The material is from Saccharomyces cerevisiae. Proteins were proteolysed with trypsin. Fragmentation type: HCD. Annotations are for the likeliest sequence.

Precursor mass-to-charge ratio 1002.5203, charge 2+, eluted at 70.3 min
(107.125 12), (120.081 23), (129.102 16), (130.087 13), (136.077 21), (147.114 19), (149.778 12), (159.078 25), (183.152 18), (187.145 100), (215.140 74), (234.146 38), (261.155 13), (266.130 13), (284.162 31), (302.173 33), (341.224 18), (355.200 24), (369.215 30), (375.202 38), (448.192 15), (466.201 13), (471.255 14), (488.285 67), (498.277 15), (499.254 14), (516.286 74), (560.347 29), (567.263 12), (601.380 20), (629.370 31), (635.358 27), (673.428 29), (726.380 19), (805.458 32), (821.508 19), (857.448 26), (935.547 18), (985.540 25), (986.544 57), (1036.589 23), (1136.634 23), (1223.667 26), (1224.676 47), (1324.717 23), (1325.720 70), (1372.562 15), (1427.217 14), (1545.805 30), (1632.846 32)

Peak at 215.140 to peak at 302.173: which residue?
The two peaks differ by 87.033; this matches serine (S), residue mass 87.032.

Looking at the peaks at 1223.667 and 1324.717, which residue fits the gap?
The interval measures 101.050 and matches threonine (T), residue mass 101.048.

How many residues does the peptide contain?
Its length is 19 residues.

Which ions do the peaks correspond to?
147.114: y1, 234.146: y2, 560.347: y5, 673.428: y6, 1136.634: y10, 1223.667: y11, 1324.717: y12, 215.140: b2, 302.173: b3, 129.102: y1-H2O, 130.087: y1-NH3, 284.162: b3-H2O, 355.200: b4-H2O, 499.254: b6-H2O, 187.145: a2, 120.081: immonium F, 136.077: immonium Y

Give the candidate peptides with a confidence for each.
TLSASGYTSTTNFLNLVSK
Probability: 99%
Not ruled out: nothing close

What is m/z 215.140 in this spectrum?
m/z 215.140 represents b2, namely the first 2 residues (TL), charge 1+.

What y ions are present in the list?
y1, y2, y5, y6, y10, y11 and y12.